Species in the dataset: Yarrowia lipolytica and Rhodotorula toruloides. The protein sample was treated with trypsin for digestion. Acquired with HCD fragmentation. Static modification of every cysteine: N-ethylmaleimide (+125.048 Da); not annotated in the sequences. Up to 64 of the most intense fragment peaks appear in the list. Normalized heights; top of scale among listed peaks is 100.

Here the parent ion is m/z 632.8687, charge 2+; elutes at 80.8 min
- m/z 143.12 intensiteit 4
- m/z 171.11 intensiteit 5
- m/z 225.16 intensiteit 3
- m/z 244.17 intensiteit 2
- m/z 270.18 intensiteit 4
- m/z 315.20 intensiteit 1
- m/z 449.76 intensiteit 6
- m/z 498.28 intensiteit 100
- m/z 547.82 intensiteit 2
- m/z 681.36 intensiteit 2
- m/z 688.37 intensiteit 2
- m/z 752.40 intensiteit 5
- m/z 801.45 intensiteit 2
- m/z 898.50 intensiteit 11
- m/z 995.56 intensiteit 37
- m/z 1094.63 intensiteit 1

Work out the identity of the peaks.
143.12 is a2 | 171.11 is b2 | 244.17 is y2 | 270.18 is b3 | 315.20 is y3 | 449.76 is y8^2 | 498.28 is y9^2 | 547.82 is y10^2 | 681.36 is int PPLMLE | 688.37 is y6 | 801.45 is y7 | 898.50 is y8 | 995.56 is y9 | 1094.63 is y10

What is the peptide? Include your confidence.
GLVPPLMLEAPK - 99%

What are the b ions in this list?
b2 and b3.